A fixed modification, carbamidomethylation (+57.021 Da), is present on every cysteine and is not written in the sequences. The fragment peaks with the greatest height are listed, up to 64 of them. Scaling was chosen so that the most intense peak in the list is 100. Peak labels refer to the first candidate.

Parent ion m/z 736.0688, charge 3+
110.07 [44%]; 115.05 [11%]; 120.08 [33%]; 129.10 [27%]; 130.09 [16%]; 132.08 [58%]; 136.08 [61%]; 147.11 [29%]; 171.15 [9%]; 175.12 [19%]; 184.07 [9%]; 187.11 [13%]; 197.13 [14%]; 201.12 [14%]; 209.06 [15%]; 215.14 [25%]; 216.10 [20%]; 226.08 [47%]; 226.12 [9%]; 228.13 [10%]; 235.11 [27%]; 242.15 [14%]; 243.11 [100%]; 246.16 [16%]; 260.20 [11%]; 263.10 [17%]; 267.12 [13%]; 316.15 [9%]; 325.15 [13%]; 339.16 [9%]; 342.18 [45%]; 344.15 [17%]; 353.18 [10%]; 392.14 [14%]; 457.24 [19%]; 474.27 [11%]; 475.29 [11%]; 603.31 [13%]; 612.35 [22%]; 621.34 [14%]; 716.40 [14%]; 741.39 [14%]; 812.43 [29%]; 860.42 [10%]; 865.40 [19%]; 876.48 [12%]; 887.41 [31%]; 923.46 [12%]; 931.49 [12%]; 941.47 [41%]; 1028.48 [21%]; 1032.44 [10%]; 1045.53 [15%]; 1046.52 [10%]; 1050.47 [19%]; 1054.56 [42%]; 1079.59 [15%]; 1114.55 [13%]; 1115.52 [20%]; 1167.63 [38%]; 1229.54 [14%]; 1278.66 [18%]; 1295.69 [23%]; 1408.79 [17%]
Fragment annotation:
110.07 → imm H
129.10 → y1-H2O
130.09 → y1-NH3
147.11 → y1
197.13 → internal TL-H2O
201.12 → internal LS
215.14 → internal TL
216.10 → internal SQ
226.08 → b2-NH3
228.13 → internal QV
242.15 → internal QL
243.11 → b2
260.20 → y2
325.15 → b3-NH3
342.18 → b3
344.15 → internal SQQ
457.24 → internal LSQQ
475.29 → y4
612.35 → y5
741.39 → y6
812.43 → y7
876.48 → y15²⁺
923.46 → y8-H2O
941.47 → y8
1054.56 → y9
1167.63 → y10
1278.66 → y11-NH3
1295.69 → y11
1408.79 → y12
Candidate: NQVLSQQLQLLEAEHNTLK
Confidence: 99%
Molecular formula: C95H160N28O32
Precursor error: +4.2 ppm
Share of listed intensity explained: 55%
Bond coverage: 14 of 18
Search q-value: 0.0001
Source protein: Golgb1 protein (Golgb1, B2RWW2)
Location: 297-315
Species: Mus musculus
Order not shown by the fragments: N1-Q2, S5-Q7, N16-T17

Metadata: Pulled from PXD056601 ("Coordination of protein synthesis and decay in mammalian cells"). The origin of the sample is Mus musculus. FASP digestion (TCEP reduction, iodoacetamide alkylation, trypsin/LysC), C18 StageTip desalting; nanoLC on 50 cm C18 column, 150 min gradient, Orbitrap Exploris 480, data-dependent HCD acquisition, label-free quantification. Enzyme: trypsin. How were the spectra acquired? On Orbitrap Exploris 480, using HCD.